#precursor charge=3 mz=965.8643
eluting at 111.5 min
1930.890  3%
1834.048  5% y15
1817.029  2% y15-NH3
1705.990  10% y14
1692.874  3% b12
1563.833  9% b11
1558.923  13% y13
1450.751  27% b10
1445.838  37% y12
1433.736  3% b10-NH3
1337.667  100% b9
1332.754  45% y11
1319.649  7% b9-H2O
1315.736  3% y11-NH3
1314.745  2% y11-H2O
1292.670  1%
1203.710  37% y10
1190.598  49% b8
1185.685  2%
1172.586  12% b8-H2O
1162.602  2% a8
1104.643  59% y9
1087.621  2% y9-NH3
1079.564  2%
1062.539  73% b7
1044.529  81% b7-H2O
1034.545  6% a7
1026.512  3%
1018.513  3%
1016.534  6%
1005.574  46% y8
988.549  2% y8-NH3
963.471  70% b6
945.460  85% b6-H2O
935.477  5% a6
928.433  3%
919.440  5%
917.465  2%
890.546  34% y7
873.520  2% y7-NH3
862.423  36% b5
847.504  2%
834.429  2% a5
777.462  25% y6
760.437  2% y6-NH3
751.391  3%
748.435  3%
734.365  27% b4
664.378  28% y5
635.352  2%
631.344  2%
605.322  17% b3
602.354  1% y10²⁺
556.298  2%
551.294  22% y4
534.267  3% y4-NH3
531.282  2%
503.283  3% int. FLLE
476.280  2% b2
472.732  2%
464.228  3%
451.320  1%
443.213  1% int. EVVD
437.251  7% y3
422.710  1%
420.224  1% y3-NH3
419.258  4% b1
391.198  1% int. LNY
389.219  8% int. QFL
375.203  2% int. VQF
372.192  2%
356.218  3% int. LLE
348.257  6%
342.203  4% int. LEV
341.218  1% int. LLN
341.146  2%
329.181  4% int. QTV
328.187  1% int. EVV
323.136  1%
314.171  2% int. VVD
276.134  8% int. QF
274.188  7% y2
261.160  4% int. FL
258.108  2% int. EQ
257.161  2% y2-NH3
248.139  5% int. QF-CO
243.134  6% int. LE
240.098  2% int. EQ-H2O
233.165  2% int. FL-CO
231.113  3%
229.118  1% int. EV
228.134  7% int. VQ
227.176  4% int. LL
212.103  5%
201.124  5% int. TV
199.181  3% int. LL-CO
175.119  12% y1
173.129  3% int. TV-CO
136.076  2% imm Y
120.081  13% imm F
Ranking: {"(+304.21)-NGEEQTVQFLLEVVDILLNYVR": "near certain, 99%"}
Modified residues: a TMTpro tag on the N-terminus
Molecular formula: C125[13C]7H212N30[15N]2O40
Mass error: -0.1 ppm
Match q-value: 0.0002
Species: Rattus norvegicus
Order not shown by the fragments: none

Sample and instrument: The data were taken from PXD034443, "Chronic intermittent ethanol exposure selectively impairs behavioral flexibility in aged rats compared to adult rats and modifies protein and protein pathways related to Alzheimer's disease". Origin (species): Rattus norvegicus. The sample: material: hippocampus; time: young adult (8 weeks old at start); tmt mix: ethanol gavage and water gavage rats; fraction: 2. Digest: trypsin. MS instrument: Q Exactive HF.